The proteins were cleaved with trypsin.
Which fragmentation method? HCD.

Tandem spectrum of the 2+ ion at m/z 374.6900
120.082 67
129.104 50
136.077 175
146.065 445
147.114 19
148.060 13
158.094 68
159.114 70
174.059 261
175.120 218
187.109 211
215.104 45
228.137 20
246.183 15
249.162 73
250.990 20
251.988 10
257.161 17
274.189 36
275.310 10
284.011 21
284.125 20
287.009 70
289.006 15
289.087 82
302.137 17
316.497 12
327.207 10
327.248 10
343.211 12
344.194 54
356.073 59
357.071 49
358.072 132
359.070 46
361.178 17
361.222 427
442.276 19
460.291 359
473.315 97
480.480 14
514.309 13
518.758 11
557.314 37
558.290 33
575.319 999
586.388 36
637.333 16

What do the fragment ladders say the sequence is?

Precursor m/z = 374.6900, charge = 2+, neutral mass = 747.365 Da.

The y series goes from the C-terminus, and its starting value is water plus a proton (19.018):
y1 175.120: +156.102 = R
y2 274.189: +99.069 = V
y3 361.222: +87.033 = S
y4 460.291: +99.069 = V
y5 575.319: +115.028 = D
Gap from the last y ion to MH+: 173.05 = M with the terminal +42.01

The b ladder begins at 1.007 (a proton) and is read from the N-terminus:
b1 174.059: +173.052 = M with the terminal +42.01
b2 289.087: +115.028 = D

The match is [Acetyl]-MDVSVR (calculated mass 747.359 Da).

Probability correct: 90%
Assignments: a1 at 146.065 | y1-NH3 at 158.094 | internal VS-CO at 159.114 | b1 at 174.059 | y1 at 175.120 | internal VS at 187.109 | internal DV at 215.104 | y2-NH3 at 257.161 | y2 at 274.189 | internal DVS-H2O at 284.125 | b2 at 289.087 | internal DVS at 302.137 | y3-H2O at 343.211 | y3-NH3 at 344.194 | y3 at 361.222 | y4-H2O at 442.276 | y4 at 460.291 | y5-NH3 at 558.290 | y5 at 575.319